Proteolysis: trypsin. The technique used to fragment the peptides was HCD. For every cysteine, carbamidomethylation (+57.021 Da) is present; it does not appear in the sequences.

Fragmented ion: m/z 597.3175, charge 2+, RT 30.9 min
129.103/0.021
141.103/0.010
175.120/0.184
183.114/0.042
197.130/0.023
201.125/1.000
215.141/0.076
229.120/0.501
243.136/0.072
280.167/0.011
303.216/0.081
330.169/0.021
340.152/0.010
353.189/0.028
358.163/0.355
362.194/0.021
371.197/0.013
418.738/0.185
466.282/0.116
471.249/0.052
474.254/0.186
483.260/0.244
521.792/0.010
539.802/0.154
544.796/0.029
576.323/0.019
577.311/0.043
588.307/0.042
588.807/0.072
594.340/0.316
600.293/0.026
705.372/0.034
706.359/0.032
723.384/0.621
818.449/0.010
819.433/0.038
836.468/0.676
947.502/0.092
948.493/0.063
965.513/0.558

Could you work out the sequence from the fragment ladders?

Neutral mass 1192.620 Da (precursor m/z 597.3175, 2+).

Series: y; read from: C-terminus; start: water plus a proton (19.018):
y1 175.120: +156.102 = R
y2 303.216: +128.096 = K
y3 466.282: +163.066 = Y
y4 594.340: +128.058 = Q
y5 723.384: +129.044 = E
y6 836.468: +113.084 = L/I
y7 965.513: +129.045 = E
What is left from the last y ion to MH+: 228.11 = a gap that may be D + L/I, or E + V (this step gives no order)

b ladder (N-terminus first), start = proton (1.007):
b2 229.120: +228.113 = a gap that may be D + L/I, or E + V, or M + P (this step gives no order)
b3 358.163: +129.043 = E
b4 471.249: +113.086 = L/I
b5 600.293: +129.044 = E

So far the sequence reads (228.113 Da)ELEQYKR, with masses in place of the unread parts. Read L as L or I.

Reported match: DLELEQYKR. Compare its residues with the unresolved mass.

- DL: calculated 228.111, observed 228.113
Total: 1192.609 Da calculated, 1192.620 Da from the precursor.

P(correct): 99%
Ion assignments:
y1: 175.120
a2: 201.125
internal LE-CO: 215.141
b2: 229.120
internal LE: 243.136
y2: 303.216
a3: 330.169
b3-H2O: 340.152
y5-H2O++: 353.189
b3: 358.163
y5++: 362.194
internal LEQ: 371.197
y6++: 418.738
y3: 466.282
b4: 471.249
y7-H2O++: 474.254
y7++: 483.260
y8++: 539.802
y4-NH3: 577.311
prec-H2O++: 588.307
prec-NH3++: 588.807
y4: 594.340
b5: 600.293
y5-H2O: 705.372
y5-NH3: 706.359
y5: 723.384
y6: 836.468
y7-H2O: 947.502
y7-NH3: 948.493
y7: 965.513